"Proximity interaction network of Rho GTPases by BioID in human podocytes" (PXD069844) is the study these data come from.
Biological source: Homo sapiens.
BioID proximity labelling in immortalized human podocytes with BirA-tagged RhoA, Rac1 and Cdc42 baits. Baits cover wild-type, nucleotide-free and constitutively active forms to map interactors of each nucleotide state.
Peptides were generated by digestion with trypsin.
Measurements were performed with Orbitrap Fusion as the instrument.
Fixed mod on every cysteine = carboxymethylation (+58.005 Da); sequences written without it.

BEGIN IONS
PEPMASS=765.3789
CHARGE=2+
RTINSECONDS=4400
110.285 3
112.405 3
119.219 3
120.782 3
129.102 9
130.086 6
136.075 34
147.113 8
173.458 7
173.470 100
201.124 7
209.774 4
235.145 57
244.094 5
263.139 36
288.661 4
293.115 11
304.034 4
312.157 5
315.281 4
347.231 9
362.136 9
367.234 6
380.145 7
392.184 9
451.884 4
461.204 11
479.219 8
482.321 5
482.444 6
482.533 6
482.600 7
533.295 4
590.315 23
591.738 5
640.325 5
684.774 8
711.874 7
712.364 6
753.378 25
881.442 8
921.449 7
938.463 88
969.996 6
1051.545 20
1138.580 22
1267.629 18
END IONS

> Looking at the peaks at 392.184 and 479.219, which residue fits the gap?
Peak-to-peak difference 87.035; matches serine (S), residue mass 87.032.

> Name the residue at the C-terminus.
K, lysine.

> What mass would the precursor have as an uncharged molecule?
Take the m/z, subtract 1.00728, multiply what remains by 2, and you get 1528.743 Da.

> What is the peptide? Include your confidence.
VYESIGQYGGETVK
Est. probability: 0.99

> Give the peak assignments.
129.102 is y1-H2O, 130.086 is y1-NH3, 136.075 is Imm-Y, 147.113 is y1, 201.124 is int. SI, 235.145 is a2, 244.094 is int. GGE, 263.139 is b2, 293.115 is int. YE, 347.231 is y3, 362.136 is int. YES-H2O, 380.145 is int. YES, 392.184 is b3, 461.204 is b4-H2O, 479.219 is b4, 533.295 is y5, 590.315 is y6, 753.378 is y7, 881.442 is y8, 938.463 is y9, 1051.545 is y10, 1138.580 is y11, 1267.629 is y12